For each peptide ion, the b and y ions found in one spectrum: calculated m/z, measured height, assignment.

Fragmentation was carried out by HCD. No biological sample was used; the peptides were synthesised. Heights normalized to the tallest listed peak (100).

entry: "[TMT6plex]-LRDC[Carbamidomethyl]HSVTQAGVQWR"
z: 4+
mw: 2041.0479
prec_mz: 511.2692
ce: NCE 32
peak_list:
  - mz: 175.119
    intensity: 13
    annotation: "y1"
  - mz: 245.132
    intensity: 3
    annotation: "y3^2"
  - mz: 294.666
    intensity: 4
    annotation: "y4^2"
  - mz: 304.495
    intensity: 5
    annotation: "b5^3"
  - mz: 307.695
    intensity: 3
    annotation: "b3^2"
  - mz: 333.506
    intensity: 19
    annotation: "b6^3"
  - mz: 358.696
    intensity: 1
    annotation: "y6^2"
  - mz: 361.198
    intensity: 23
    annotation: "y2"
  - mz: 366.529
    intensity: 7
    annotation: "b7^3"
  - mz: 387.710
    intensity: 2
    annotation: "b4^2"
  - mz: 400.212
    intensity: 16
    annotation: "b8^3"
  - mz: 442.898
    intensity: 17
    annotation: "b9^3"
  - mz: 456.240
    intensity: 30
    annotation: "b5^2"
  - mz: 466.577
    intensity: 8
    annotation: "b10^3"
  - mz: 485.584
    intensity: 3
    annotation: "b11^3"
  - mz: 489.257
    intensity: 70
    annotation: "y3"
  - mz: 499.756
    intensity: 75
    annotation: "b6^2"
  - mz: 549.290
    intensity: 56
    annotation: "b7^2"
  - mz: 588.325
    intensity: 24
    annotation: "y4"
  - mz: 599.814
    intensity: 49
    annotation: "b8^2"
  - mz: 614.382
    intensity: 6
    annotation: "b3"
  - mz: 645.347
    intensity: 100
    annotation: "y5"
  - mz: 663.843
    intensity: 48
    annotation: "b9^2"
  - mz: 699.362
    intensity: 15
    annotation: "b10^2"
  - mz: 716.384
    intensity: 75
    annotation: "y6"
  - mz: 727.872
    intensity: 36
    annotation: "b11^2"
  - mz: 777.406
    intensity: 1
    annotation: "b12^2"
  - mz: 844.442
    intensity: 13
    annotation: "y7"
  - mz: 911.472
    intensity: 2
    annotation: "b5"
  - mz: 945.490
    intensity: 5
    annotation: "y8"
  - mz: 1097.572
    intensity: 1
    annotation: "b7"

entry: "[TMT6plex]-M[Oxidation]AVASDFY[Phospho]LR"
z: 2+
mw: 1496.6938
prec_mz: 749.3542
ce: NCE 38
peak_list:
  - mz: 175.119
    intensity: 100
    annotation: "y1"
  - mz: 288.203
    intensity: 10
    annotation: "y2"
  - mz: 377.206
    intensity: 23
    annotation: "b1"
  - mz: 448.243
    intensity: 12
    annotation: "b2"
  - mz: 531.233
    intensity: 6
    annotation: "y3"
  - mz: 547.311
    intensity: 10
    annotation: "b3"
  - mz: 618.348
    intensity: 6
    annotation: "b4"
  - mz: 678.301
    intensity: 92
    annotation: "y4"
  - mz: 705.380
    intensity: 1
    annotation: "b5"
  - mz: 793.328
    intensity: 12
    annotation: "y5"
  - mz: 820.407
    intensity: 14
    annotation: "b6"
  - mz: 880.360
    intensity: 14
    annotation: "y6"
  - mz: 951.397
    intensity: 23
    annotation: "y7"
  - mz: 967.476
    intensity: 5
    annotation: "b7"
  - mz: 1050.466
    intensity: 14
    annotation: "y8"
  - mz: 1121.503
    intensity: 25
    annotation: "y9"
  - mz: 1323.589
    intensity: 1
    annotation: "b9"

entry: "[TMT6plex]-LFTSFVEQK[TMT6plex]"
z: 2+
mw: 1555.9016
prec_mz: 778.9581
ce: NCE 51
peak_list:
  - mz: 343.254
    intensity: 100
    annotation: "b1"
  - mz: 376.276
    intensity: 21
    annotation: "y1"
  - mz: 490.323
    intensity: 41
    annotation: "b2"
  - mz: 504.334
    intensity: 10
    annotation: "y2"
  - mz: 591.370
    intensity: 26
    annotation: "b3"
  - mz: 633.377
    intensity: 6
    annotation: "y3"
  - mz: 678.402
    intensity: 20
    annotation: "b4"
  - mz: 732.445
    intensity: 2
    annotation: "y4"
  - mz: 825.471
    intensity: 4
    annotation: "b5"

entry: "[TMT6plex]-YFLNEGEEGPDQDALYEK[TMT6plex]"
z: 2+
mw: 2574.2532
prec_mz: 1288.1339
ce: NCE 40
peak_list:
  - mz: 376.276
    intensity: 74
    annotation: "y1"
  - mz: 393.234
    intensity: 100
    annotation: "b1"
  - mz: 505.318
    intensity: 40
    annotation: "y2"
  - mz: 540.302
    intensity: 100
    annotation: "b2"
  - mz: 653.386
    intensity: 49
    annotation: "b3"
  - mz: 668.382
    intensity: 55
    annotation: "y3"
  - mz: 767.429
    intensity: 47
    annotation: "b4"
  - mz: 781.466
    intensity: 24
    annotation: "y4"
  - mz: 852.503
    intensity: 53
    annotation: "y5"
  - mz: 896.472
    intensity: 34
    annotation: "b5"
  - mz: 953.493
    intensity: 21
    annotation: "b6"
  - mz: 967.530
    intensity: 12
    annotation: "y6"
  - mz: 1082.536
    intensity: 33
    annotation: "b7"
  - mz: 1095.588
    intensity: 17
    annotation: "y7"
  - mz: 1211.578
    intensity: 27
    annotation: "b8"
  - mz: 1268.600
    intensity: 15
    annotation: "b9"
  - mz: 1307.668
    intensity: 9
    annotation: "y9"
  - mz: 1364.690
    intensity: 17
    annotation: "y10"
  - mz: 1480.679
    intensity: 9
    annotation: "b11"
  - mz: 1493.732
    intensity: 6
    annotation: "y11"
  - mz: 1679.796
    intensity: 4
    annotation: "y13"
  - mz: 1723.765
    intensity: 8
    annotation: "b13"

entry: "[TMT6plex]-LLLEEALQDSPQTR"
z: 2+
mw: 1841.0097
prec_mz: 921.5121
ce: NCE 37
peak_list:
  - mz: 175.119
    intensity: 14
    annotation: "y1"
  - mz: 276.167
    intensity: 3
    annotation: "y2"
  - mz: 343.254
    intensity: 53
    annotation: "b1"
  - mz: 404.225
    intensity: 1
    annotation: "y3"
  - mz: 456.338
    intensity: 42
    annotation: "b2"
  - mz: 501.278
    intensity: 14
    annotation: "y4"
  - mz: 569.422
    intensity: 21
    annotation: "b3"
  - mz: 588.310
    intensity: 100
    annotation: "y5"
  - mz: 698.465
    intensity: 21
    annotation: "b4"
  - mz: 703.337
    intensity: 5
    annotation: "y6"
  - mz: 827.508
    intensity: 23
    annotation: "b5"
  - mz: 831.396
    intensity: 5
    annotation: "y7"
  - mz: 898.545
    intensity: 23
    annotation: "b6"
  - mz: 944.480
    intensity: 5
    annotation: "y8"
  - mz: 1011.629
    intensity: 10
    annotation: "b7"
  - mz: 1015.517
    intensity: 12
    annotation: "y9"
  - mz: 1139.687
    intensity: 4
    annotation: "b8"
  - mz: 1144.559
    intensity: 10
    annotation: "y10"
  - mz: 1254.714
    intensity: 15
    annotation: "b9"
  - mz: 1273.602
    intensity: 11
    annotation: "y11"
  - mz: 1341.746
    intensity: 3
    annotation: "b10"
  - mz: 1386.686
    intensity: 12
    annotation: "y12"
  - mz: 1499.770
    intensity: 12
    annotation: "y13"
  - mz: 1667.905
    intensity: 2
    annotation: "b13"

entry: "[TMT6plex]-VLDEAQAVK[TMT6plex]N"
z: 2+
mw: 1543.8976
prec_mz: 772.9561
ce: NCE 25
peak_list:
  - mz: 329.239
    intensity: 40
    annotation: "b1"
  - mz: 442.323
    intensity: 20
    annotation: "b2"
  - mz: 490.319
    intensity: 25
    annotation: "y2"
  - mz: 557.350
    intensity: 70
    annotation: "b3"
  - mz: 589.387
    intensity: 15
    annotation: "y3"
  - mz: 660.424
    intensity: 15
    annotation: "y4"
  - mz: 686.392
    intensity: 15
    annotation: "b4"
  - mz: 706.929
    intensity: 100
    annotation: "b9^2"
  - mz: 757.429
    intensity: 10
    annotation: "b5"
  - mz: 788.483
    intensity: 10
    annotation: "y5"
  - mz: 859.520
    intensity: 10
    annotation: "y6"
  - mz: 885.488
    intensity: 10
    annotation: "b6"
  - mz: 956.525
    intensity: 10
    annotation: "b7"
  - mz: 988.562
    intensity: 25
    annotation: "y7"
  - mz: 1055.593
    intensity: 10
    annotation: "b8"
  - mz: 1103.589
    intensity: 10
    annotation: "y8"
  - mz: 1216.673
    intensity: 10
    annotation: "y9"

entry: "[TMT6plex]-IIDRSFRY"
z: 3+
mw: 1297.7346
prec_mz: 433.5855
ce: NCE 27
peak_list:
  - mz: 182.081
    intensity: 8
    annotation: "y1"
  - mz: 338.182
    intensity: 6
    annotation: "y2"
  - mz: 343.254
    intensity: 31
    annotation: "b1"
  - mz: 364.237
    intensity: 32
    annotation: "b4^2"
  - mz: 364.696
    intensity: 100
    annotation: "y5^2"
  - mz: 407.753
    intensity: 7
    annotation: "b5^2"
  - mz: 456.338
    intensity: 26
    annotation: "b2"
  - mz: 478.751
    intensity: 10
    annotation: "y7^2"
  - mz: 481.287
    intensity: 14
    annotation: "b6^2"
  - mz: 485.251
    intensity: 14
    annotation: "y3"
  - mz: 571.365
    intensity: 64
    annotation: "b3"
  - mz: 572.283
    intensity: 58
    annotation: "y4"